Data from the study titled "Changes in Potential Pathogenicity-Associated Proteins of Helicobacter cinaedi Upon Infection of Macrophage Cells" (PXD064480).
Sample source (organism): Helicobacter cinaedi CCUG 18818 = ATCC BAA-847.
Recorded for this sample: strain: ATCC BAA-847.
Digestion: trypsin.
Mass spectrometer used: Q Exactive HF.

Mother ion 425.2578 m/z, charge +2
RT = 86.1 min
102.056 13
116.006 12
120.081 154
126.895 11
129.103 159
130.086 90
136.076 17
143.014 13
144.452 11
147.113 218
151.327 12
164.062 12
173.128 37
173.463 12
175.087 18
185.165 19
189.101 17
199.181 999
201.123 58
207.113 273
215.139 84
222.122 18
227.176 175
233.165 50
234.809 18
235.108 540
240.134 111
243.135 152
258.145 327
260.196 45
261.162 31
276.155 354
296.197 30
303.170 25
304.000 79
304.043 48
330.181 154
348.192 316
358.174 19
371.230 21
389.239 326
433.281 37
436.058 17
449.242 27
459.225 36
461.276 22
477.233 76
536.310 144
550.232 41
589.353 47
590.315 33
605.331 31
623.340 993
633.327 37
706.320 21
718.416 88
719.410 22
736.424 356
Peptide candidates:
1) LLSFLEK (confidence 0.50)
2) ILSFLEK (confidence 0.50)
The I/L forms fit the peaks equally well.
What each peak is for the first candidate:
mz,ion
147.11,y1
276.16,y2
389.24,y3
536.31,y4
623.34,y5
736.42,y6
227.18,b2
461.28,b4
129.10,y1-H2O
130.09,y1-NH3
258.15,y2-H2O
371.23,y3-H2O
605.33,y5-H2O
303.17,y5-H2O++
718.42,y6-H2O
296.20,b3-H2O
199.18,a2
433.28,a4
173.13,int. LS-CO
201.12,int. LS
207.11,int. SF-CO
215.14,int. LE-CO
233.17,int. FL-CO
235.11,int. SF
243.14,int. LE
261.16,int. FL
330.18,int. LSF-H2O
348.19,int. LSF
477.23,int. SFLE
102.06,imm(E)
120.08,imm(F)